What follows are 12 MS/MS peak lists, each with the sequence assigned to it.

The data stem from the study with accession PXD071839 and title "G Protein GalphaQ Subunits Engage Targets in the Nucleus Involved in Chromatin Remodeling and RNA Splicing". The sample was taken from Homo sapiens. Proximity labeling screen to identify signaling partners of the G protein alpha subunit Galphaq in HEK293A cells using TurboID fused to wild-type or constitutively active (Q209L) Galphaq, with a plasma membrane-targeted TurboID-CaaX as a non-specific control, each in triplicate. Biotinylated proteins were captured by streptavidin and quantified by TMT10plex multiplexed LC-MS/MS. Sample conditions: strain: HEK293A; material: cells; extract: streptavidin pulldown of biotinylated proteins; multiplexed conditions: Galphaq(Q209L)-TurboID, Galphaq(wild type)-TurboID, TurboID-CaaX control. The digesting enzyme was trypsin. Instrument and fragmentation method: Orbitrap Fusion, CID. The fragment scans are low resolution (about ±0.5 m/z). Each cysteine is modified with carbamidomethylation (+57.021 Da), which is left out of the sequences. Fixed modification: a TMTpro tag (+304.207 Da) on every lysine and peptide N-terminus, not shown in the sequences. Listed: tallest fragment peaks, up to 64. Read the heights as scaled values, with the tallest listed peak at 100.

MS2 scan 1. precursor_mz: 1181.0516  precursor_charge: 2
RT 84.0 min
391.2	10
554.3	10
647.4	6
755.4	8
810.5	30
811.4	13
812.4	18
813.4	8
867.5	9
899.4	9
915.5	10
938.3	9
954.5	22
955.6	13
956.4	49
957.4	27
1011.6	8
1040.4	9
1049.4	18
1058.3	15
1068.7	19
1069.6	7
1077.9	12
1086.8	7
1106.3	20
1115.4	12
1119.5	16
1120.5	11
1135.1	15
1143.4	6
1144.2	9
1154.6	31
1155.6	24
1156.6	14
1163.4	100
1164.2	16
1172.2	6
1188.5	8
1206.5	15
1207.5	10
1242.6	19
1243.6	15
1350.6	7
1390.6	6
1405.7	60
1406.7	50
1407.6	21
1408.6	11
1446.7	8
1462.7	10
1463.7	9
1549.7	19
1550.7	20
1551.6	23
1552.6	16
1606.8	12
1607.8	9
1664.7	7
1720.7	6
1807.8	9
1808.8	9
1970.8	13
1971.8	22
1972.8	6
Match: YVSTSESDGTDCCSGK
Est. probability: 90%
Cleavages seen: 3 of 15
Identified fragments: 755.4 y4 or b4; 915.5 y5; 1040.4 b7-H2O; 1172.2 p-H2O++; 1188.5 y8; 1390.6 y10; 1446.7 b11; 1606.8 b12 or y12

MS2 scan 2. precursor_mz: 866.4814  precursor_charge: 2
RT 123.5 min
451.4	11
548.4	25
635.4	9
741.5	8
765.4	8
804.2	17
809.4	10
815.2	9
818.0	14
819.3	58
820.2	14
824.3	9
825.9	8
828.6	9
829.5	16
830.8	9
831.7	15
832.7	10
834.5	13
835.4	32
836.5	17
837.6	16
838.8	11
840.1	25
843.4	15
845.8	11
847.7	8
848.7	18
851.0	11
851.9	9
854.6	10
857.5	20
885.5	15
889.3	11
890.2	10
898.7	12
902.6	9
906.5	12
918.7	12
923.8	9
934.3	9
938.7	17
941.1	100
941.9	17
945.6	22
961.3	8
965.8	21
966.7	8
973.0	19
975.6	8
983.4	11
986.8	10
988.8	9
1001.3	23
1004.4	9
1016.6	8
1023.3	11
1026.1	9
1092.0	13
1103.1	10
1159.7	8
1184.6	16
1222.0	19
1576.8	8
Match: LNFDMTASPK
Est. probability: 90%
Cleavages seen: 4 of 9
Identified fragments: 451.4 y1; 548.4 y2; 635.4 y3; 857.5 p-H2O++; 938.7 y6; 1184.6 b8

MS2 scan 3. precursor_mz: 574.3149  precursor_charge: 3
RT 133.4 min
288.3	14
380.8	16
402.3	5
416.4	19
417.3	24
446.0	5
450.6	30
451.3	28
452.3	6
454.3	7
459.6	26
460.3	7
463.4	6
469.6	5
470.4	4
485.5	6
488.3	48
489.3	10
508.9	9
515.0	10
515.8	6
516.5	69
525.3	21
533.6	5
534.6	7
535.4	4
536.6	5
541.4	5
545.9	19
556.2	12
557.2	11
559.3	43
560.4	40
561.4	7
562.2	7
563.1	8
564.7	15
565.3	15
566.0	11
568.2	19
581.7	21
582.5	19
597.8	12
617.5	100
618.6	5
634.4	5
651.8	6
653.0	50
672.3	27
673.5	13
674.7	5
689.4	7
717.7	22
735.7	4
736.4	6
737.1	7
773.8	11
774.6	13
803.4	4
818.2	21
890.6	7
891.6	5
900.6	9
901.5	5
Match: SAPEAASMLAAELR
Est. probability: 99%
Cleavages seen: 10 of 13
Identified fragments: 288.3 y2; 402.3 y7++; 417.3 y3; 446.0 y8++; 459.6 b7++; 463.4 b2; 488.3 y4; 489.3 y4 isotope; 516.5 b8-H2O++ or y10++; 525.3 b8++; 559.3 y5; 581.7 y11++ or b9++; 617.5 b10++; 653.0 b11++; 672.3 y6; 673.5 y6 isotope; 689.4 b4; 773.8 b13++; 803.4 y7; 890.6 y8

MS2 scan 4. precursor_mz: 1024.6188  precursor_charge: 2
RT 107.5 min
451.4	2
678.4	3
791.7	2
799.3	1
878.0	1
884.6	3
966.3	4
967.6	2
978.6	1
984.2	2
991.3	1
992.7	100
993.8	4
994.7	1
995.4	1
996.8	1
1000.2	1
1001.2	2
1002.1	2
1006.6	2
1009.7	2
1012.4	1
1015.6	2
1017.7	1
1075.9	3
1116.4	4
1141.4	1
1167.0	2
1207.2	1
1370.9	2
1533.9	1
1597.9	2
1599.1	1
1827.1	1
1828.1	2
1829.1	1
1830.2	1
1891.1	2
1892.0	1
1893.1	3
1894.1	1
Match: FKM[+15.9949]PEINIK
Est. probability: 90%
Cleavages seen: 3 of 8
Identified fragments: 451.4 y1; 678.4 y3; 884.6 b2; 1015.6 p-H2O++; 1370.9 b6; 1597.9 b8; 1599.1 b8 isotope

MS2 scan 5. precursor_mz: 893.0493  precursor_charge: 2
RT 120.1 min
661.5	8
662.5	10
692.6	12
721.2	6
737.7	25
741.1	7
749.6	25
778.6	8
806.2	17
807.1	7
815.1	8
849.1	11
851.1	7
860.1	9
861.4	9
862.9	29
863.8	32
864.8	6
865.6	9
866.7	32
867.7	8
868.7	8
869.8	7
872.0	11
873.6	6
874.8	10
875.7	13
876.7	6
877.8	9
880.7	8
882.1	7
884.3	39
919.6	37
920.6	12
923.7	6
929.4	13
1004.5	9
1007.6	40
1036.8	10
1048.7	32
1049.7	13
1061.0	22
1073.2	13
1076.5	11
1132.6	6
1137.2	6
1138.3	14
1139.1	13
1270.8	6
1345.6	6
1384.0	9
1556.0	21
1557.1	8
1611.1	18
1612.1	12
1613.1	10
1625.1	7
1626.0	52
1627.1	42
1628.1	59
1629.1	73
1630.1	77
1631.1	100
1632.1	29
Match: KEGLSFLGGLR
Est. probability: 99%
Cleavages seen: 9 of 10
Identified fragments: 662.5 y6; 692.6 b7++; 721.2 b8++; 737.7 b1; 749.6 y7; 806.2 b10++; 866.7 b2; 867.7 b2 isotope; 884.3 p-H2O++; 919.6 y9; 920.6 y9 isotope; 923.7 b3; 1036.8 b4; 1048.7 y10; 1049.7 y10 isotope; 1270.8 b6; 1384.0 b7; 1611.1 b10; 1612.1 b10 isotope

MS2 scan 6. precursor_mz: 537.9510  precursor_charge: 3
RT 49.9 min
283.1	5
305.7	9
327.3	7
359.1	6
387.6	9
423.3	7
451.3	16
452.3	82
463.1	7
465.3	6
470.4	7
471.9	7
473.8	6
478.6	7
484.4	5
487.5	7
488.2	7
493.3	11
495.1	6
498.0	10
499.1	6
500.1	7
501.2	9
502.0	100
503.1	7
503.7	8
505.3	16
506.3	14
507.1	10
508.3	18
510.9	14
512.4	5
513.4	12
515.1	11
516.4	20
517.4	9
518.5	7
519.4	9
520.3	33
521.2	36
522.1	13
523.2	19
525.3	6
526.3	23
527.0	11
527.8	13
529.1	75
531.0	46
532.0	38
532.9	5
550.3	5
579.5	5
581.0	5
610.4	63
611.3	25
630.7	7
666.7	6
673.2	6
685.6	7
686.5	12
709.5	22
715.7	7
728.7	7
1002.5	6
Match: SASSHEVPPGSPR
Est. probability: 99%
Cleavages seen: 4 of 12
Identified fragments: 305.7 y6++; 452.3 b6++; 488.2 y9++; 502.0 b7++; 513.4 y5; 610.4 y6; 611.3 y6 isotope; 709.5 y7; 1002.5 b7

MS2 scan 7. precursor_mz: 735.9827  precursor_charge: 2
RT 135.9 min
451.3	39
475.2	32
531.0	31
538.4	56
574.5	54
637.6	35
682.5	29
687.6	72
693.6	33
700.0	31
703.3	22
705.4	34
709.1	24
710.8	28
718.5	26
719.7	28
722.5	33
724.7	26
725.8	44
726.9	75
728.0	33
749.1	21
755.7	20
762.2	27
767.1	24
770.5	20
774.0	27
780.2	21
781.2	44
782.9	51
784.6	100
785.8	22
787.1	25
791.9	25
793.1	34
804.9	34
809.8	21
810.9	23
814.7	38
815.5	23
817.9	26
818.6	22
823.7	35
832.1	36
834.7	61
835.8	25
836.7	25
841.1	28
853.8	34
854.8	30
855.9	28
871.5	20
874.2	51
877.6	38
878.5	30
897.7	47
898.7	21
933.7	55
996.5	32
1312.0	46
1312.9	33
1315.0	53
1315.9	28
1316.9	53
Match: GIVLFVSK
Est. probability: 99%
Cleavages seen: 5 of 7
Identified fragments: 451.3 y1; 538.4 y2; 574.5 b3; 637.6 y3; 687.6 b4; 726.9 p-H2O++; 784.6 y4; 785.8 y4 isotope; 834.7 b5; 835.8 b5 isotope; 897.7 y5; 898.7 y5 isotope; 933.7 b6

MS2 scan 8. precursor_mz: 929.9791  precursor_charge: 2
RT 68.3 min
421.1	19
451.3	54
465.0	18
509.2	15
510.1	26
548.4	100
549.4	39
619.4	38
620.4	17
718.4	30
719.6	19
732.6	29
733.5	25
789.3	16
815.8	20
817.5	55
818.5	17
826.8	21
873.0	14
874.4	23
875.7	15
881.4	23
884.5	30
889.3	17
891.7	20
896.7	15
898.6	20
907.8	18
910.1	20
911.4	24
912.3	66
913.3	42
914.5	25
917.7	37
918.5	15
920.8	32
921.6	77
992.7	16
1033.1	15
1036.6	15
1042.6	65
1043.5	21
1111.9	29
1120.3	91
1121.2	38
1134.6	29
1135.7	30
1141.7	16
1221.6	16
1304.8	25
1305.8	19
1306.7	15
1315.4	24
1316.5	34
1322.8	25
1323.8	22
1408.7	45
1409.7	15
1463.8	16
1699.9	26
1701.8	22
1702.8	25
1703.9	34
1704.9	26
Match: ANNNVGTGTCDK
Est. probability: 90%
Cleavages seen: 5 of 11
Identified fragments: 451.3 y1; 548.4 y2-H2O; 549.4 y2-H2O isotope; 718.4 b4; 817.5 b5; 818.5 b5 isotope; 874.4 b6; 884.5 y5; 920.8 p-H2O++; 1042.6 y7; 1043.5 y7 isotope; 1141.7 y8; 1408.7 b11; 1409.7 b11 isotope

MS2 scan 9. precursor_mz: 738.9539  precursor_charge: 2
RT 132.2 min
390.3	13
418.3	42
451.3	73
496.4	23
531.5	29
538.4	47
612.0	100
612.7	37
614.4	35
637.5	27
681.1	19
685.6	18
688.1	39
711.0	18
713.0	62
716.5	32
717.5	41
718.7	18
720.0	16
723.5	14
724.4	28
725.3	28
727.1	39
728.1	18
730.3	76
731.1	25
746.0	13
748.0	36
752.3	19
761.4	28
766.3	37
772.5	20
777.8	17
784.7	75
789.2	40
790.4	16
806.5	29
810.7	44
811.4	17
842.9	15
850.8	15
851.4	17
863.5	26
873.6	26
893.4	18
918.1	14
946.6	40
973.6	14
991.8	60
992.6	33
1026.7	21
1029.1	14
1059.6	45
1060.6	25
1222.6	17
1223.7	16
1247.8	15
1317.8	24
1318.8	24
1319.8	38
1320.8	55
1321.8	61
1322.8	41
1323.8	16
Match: LLGQFYK
Est. probability: 95%
Cleavages seen: 5 of 6
Identified fragments: 390.3 a1; 418.3 b1; 451.3 y1; 531.5 b2; 614.4 y2; 716.5 b4; 730.3 p-H2O++; 761.4 y3; 863.5 b5; 946.6 y5; 1026.7 b6; 1059.6 y6; 1060.6 y6 isotope

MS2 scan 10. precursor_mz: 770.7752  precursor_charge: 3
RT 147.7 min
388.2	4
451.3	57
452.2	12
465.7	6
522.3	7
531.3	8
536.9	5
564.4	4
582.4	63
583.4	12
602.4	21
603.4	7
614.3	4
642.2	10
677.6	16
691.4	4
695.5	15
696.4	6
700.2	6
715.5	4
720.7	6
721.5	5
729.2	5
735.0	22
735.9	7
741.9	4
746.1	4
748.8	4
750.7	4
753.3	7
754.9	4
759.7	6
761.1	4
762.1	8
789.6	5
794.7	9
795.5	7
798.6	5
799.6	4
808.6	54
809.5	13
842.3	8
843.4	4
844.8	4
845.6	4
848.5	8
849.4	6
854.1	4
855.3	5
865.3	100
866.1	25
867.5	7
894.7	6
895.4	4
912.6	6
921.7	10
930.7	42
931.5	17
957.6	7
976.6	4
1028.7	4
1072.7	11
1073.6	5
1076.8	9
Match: LLAPVNCPIADFLMK
Est. probability: 99%
Cleavages seen: 11 of 14
Identified fragments: 451.3 y1; 452.2 y1 isotope; 531.3 b2; 582.4 y2; 583.4 y2 isotope; 602.4 b3; 603.4 b3 isotope; 642.2 b9++; 677.6 b10++; 695.5 y3; 696.4 y3 isotope; 735.0 b11++; 798.6 b5; 808.6 b12++; 865.3 b13++; 912.6 b6; 921.7 b14-H2O++; 930.7 b14++; 957.6 y5; 1028.7 y6; 1072.7 b7; 1073.6 b7 isotope

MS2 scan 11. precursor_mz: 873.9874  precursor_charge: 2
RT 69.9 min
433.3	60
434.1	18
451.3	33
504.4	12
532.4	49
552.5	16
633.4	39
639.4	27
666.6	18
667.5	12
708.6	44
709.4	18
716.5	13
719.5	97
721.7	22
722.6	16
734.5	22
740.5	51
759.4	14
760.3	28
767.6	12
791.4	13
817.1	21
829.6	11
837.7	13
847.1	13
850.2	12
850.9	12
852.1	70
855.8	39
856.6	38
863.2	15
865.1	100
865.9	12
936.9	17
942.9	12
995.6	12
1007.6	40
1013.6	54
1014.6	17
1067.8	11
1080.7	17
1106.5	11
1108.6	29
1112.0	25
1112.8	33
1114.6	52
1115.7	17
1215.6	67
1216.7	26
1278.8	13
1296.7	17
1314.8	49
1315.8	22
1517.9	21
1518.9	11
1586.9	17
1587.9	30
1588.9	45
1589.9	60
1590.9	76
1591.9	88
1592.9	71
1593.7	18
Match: QVTTGSETSTK
Est. probability: 99%
Cleavages seen: 9 of 10
Identified fragments: 433.3 b1; 434.1 b1 isotope; 451.3 y1; 504.4 a2; 532.4 b2; 552.5 y2; 633.4 b3; 639.4 y3; 716.5 b4-H2O; 734.5 b4; 740.5 y4; 791.4 b5; 865.1 p-H2O++; 995.6 y7-H2O; 1007.6 b7; 1013.6 y7; 1014.6 y7 isotope; 1108.6 b8; 1114.6 y8; 1115.7 y8 isotope; 1215.6 y9; 1216.7 y9 isotope; 1296.7 b10; 1314.8 y10; 1315.8 y10 isotope

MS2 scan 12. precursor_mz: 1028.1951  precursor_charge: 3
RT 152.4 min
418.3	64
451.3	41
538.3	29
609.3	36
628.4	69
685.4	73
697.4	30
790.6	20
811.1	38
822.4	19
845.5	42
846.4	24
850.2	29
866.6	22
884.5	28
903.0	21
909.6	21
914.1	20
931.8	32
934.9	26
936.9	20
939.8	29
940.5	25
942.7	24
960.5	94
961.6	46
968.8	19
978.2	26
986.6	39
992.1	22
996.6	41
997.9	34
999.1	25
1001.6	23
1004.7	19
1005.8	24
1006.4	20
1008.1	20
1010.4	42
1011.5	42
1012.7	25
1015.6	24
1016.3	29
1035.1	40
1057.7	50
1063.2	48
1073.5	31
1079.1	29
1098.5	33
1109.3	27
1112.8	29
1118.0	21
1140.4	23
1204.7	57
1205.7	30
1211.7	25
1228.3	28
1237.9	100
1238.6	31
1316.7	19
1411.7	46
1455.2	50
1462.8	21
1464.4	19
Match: LPLSASLAFSDLTEEMLDCGPSGLVR
Est. probability: 90%
Cleavages seen: 9 of 25
Identified fragments: 418.3 b1; 628.4 y6; 685.4 y7; 811.1 b13++; 845.5 y8; 846.4 y8 isotope; 866.6 b14-H2O++; 939.8 y17++ or b15++; 960.5 y9; 961.6 y9 isotope; 986.6 b7; 996.6 b16-H2O++; 1005.8 b16++; 1057.7 b8; 1073.5 y10; 1204.7 b9 or y11; 1228.3 b20++ or y23++; 1462.8 y13